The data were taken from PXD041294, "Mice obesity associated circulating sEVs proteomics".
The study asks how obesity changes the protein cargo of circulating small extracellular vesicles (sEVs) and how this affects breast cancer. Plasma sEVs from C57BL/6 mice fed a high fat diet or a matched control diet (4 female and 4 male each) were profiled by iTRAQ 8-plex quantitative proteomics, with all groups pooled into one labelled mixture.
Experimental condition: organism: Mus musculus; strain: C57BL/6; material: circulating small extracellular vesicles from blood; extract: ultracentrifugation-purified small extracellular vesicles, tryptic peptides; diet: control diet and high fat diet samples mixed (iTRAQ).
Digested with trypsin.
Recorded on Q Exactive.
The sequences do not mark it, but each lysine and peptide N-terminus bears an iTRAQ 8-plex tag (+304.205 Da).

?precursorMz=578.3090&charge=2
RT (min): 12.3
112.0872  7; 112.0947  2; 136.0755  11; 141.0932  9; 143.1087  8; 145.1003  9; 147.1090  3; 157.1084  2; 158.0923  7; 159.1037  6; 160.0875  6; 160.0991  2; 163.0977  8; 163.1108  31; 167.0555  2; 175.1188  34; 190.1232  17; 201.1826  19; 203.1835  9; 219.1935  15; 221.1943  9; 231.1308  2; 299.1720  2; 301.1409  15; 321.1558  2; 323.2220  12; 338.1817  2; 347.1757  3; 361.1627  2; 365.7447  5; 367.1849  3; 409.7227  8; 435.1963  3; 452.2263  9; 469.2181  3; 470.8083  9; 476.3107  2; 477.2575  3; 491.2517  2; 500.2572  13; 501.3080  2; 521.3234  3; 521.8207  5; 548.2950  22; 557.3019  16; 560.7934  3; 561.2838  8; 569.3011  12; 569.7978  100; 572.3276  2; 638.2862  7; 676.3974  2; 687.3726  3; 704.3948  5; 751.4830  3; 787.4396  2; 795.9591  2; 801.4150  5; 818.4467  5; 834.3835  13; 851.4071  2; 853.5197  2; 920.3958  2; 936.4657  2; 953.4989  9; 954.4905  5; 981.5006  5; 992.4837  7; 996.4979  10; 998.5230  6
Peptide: GRGENYR
Confidence: strong, 90%
Could also be: none in contention
Chemical formula: C41[13C]7H78N17[15N]O15 | Calculated monoisotopic mass: 1154.6099 Da | Precursor mass error: -5.6 ppm | Matched intensity: 40% | Cleavages seen: 4 of 6 | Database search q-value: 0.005 | Observed mass: 1154.603 Da
Explained peaks:
- y1+, 175.1188
- y2+, 338.1817
- y3+, 452.2263
- y5+, 638.2862
- b4+, 704.3948
- b5+, 818.4467
- b5++, 409.7227
- b6+, 981.5006
- b6++, 491.2517
- y1-H2O+, 157.1084
- y1-NH3+, 158.0923
- y2-NH3+, 321.1558
- y3-NH3+, 435.1963
- b2-NH3+, 501.3080
- b4-NH3+, 687.3726
- b5-NH3+, 801.4150
- a4+, 676.3974
- p-H2O++, 569.3011
- p-NH3++, 569.7978
- R-NH3 immonium, 112.0872
- Y immonium, 136.0755